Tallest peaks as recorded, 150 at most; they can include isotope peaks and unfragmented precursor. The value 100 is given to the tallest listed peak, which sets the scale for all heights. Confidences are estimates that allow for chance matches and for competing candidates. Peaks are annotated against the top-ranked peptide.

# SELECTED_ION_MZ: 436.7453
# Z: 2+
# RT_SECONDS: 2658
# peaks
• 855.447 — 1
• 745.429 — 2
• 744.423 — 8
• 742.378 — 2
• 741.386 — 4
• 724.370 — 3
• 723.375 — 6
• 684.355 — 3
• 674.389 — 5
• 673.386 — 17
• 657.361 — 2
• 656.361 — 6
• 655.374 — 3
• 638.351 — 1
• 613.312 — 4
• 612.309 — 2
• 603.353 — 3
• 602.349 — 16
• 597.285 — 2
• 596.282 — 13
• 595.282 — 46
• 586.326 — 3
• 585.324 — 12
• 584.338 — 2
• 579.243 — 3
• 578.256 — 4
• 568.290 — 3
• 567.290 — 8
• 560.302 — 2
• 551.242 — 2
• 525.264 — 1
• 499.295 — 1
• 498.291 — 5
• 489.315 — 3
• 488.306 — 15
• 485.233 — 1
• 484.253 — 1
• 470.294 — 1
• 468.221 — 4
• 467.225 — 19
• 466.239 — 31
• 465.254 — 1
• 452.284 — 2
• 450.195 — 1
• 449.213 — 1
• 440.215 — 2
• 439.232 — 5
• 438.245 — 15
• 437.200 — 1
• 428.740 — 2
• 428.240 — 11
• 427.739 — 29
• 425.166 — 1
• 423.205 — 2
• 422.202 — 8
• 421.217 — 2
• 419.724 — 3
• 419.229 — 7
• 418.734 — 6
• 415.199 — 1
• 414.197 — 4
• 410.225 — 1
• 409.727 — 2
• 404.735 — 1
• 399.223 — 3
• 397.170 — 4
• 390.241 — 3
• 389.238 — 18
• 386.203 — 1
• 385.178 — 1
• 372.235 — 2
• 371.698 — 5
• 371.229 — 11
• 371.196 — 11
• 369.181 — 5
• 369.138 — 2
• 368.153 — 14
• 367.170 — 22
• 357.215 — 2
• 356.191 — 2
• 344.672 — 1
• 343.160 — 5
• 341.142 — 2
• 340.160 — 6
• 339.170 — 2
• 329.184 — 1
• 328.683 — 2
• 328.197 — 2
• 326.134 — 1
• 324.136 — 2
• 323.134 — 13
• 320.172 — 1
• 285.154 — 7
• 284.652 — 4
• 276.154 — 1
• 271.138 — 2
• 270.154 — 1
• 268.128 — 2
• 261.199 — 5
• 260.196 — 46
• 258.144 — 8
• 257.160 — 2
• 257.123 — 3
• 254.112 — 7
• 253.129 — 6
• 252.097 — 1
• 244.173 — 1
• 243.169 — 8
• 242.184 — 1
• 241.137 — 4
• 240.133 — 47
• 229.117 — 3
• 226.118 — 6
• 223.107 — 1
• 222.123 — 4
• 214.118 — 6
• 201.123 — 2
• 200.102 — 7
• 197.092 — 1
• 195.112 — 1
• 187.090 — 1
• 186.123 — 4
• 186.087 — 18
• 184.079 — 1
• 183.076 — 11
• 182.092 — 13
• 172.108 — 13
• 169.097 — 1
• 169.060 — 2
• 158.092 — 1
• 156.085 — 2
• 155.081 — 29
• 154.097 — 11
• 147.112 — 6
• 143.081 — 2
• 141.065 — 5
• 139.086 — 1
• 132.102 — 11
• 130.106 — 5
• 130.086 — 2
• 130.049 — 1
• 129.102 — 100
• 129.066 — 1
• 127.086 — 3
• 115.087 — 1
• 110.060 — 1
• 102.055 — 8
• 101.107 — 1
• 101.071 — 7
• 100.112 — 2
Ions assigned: 240.133 [internal-EK-H2O]; 260.196 [y2+]; 595.282 [b6-H2O+]; 466.239 [b5-H2O+]; 427.739 [p-H2O++]; 367.170 [b4-H2O+]; 467.225 [b5-NH3+]; 186.087 [internal-AN]; 389.238 [y3+]; 673.386 [y6+]; 602.349 [y5+]; 488.306 [y4+]; 368.153 [b4-NH3+]; 172.108 [a2+]; 182.092 [b2-H2O+]; 596.282 [b6-H2O+ M+1]; 585.324 [y5-NH3+]; 132.102 [y1+]; 371.229 [y3-H2O+]; 428.240 [p-H2O++ M+1]; 183.076 [b2-NH3+]; 371.196 [b7++]; 243.169 [y2-NH3+]; 258.144 [internal-EK]; 744.423 [y7+]; 102.055 [imm(E)]; 254.112 [b3-NH3+]; 101.071 [a1+]; 200.102 [b2+]; 285.154 [internal-ANV]; 656.361 [y6-NH3+]; 214.118 [internal-NV]; 253.129 [b3-H2O+]; 723.375 [b7-H2O+]; 261.199 [y2+ M+1]; 371.698 [b7++ M+1]; 674.389 [y6+ M+1]; 343.160 [internal-NVE]; 186.123 [internal-NV-CO]; 414.197 [internal-ANVE]; 241.137 [internal-EK-H2O M+1]; 741.386 [b7+]; 229.117 [internal-VE]; 603.353 [y5+ M+1]; 586.326 [y5-NH3+ M+1]; 257.123 [internal-AAN]; 390.241 [y3+ M+1]; 655.374 [y6-H2O+]; 271.138 [b3+]; 745.429 [y7+ M+1]; 372.235 [y3-H2O+ M+1]; 328.683 [y6-NH3++]; 356.191 [internal-AANV]; 428.740 [p-H2O++ M+2]; 143.081 [internal-AA]; 201.123 [internal-VE-CO]; 584.338 [y5-H2O+]; 657.361 [y6-NH3+ M+1]; 597.285 [b6-H2O+ M+2]; 385.178 [b4+]; 484.253 [b5+]; 115.087 [internal-AA-CO]; 158.092 [internal-AN-CO]; 101.107 [imm(K)]; 242.184 [y2-H2O+]; 470.294 [y4-H2O+]; 415.199 [internal-ANVE M+1]; 187.090 [internal-AN M+1]; 244.173 [y2-NH3+ M+1]; 329.184 [y6-NH3++ M+1]; 184.079 [b2-NH3+ M+1]
Peptide: QAANVEKL (prob. 99%)
Intensity explained: 64%
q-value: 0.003
Source protein: Cold-shock protein (GXM18_07700, A0ABX6J5K1)
Residues: 59-66
Organism: Blautia producta
Observed mass: 871.476 Da
Cleavage: one end was not made by the enzyme
Order not shown by the fragments: none

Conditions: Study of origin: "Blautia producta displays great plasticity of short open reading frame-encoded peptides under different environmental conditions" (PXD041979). Derived from Blautia producta ATCC 27340 = DSM 2950. Conditions of this sample: strain: DSM 2950; genome: CP039126; material: cells; time: exponential phase; medium: YCFA; extract: low-molecular-weight fraction, basic depletion (ACN/TEAB). The digest was prepared with trypsin. The experiment used HCD for fragmentation.